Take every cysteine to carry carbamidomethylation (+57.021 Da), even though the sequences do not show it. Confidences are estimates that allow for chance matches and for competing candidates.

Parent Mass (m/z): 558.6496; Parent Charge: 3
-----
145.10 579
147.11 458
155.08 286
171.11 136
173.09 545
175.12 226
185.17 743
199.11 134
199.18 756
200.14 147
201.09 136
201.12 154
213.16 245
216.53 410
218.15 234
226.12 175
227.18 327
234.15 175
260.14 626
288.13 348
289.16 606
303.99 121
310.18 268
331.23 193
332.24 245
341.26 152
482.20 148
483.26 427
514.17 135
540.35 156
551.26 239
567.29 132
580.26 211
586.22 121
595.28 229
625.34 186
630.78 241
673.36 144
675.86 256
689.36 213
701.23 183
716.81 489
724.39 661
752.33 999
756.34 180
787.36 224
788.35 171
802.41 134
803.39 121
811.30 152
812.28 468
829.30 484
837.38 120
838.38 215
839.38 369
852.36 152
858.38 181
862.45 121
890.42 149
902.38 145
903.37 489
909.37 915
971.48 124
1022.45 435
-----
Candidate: IIPTTASKTETPTVSK
Estimated confidence: fairly confident, 90%
Modifications: none; Calculated mass: 1672.9247 Da; Precursor mass error: +1.3 ppm; Cleavages seen: 6 of 15; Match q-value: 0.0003; Protein match: Vesicle-associated membrane protein-associated protein B (VAPB, A2VDZ9); Stretches of unproven order: T5-K8, T9-V14
Ions assigned: 147.11: y1, 199.18: a2, 227.18: b2, 234.15: y2, 483.26: y14+++, 625.34: y12++, 675.86: y13++, 724.39: y14++, 862.45: y8

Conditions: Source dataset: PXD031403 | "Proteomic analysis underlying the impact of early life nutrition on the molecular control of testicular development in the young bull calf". The sample was prepared from Bos taurus. Sample conditions: material: testes parenchyma. The sample was digested using trypsin. The spectra come from Q Exactive, and fragmentation was by HCD.